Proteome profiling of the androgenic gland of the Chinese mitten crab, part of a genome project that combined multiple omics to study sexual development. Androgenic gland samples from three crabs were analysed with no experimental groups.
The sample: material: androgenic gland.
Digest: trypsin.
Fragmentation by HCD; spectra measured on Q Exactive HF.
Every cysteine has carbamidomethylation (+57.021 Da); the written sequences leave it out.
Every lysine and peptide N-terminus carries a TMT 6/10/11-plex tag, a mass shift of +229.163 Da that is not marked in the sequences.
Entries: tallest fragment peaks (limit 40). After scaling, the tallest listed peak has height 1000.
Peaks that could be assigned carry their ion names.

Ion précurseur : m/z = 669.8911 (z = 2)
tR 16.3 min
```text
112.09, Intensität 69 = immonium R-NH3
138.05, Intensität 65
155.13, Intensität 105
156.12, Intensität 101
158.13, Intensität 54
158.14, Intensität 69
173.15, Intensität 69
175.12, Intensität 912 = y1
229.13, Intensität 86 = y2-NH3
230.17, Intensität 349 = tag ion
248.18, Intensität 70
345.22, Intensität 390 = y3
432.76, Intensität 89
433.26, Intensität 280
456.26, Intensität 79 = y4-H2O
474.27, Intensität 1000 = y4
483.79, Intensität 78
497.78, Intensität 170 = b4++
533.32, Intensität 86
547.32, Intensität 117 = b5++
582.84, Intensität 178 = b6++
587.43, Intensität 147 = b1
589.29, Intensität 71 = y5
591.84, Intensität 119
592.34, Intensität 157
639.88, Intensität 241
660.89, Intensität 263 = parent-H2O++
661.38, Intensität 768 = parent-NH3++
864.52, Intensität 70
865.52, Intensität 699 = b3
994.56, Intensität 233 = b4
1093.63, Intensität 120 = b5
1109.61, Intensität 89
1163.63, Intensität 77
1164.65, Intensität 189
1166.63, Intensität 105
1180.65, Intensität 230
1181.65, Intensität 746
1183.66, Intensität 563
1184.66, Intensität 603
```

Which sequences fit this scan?
KYDEVAR
Match probability: 0.98

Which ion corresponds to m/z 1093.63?
The m/z 1093.63 peak is b5, meaning the first 5 residues (KYDEV), charge 1+.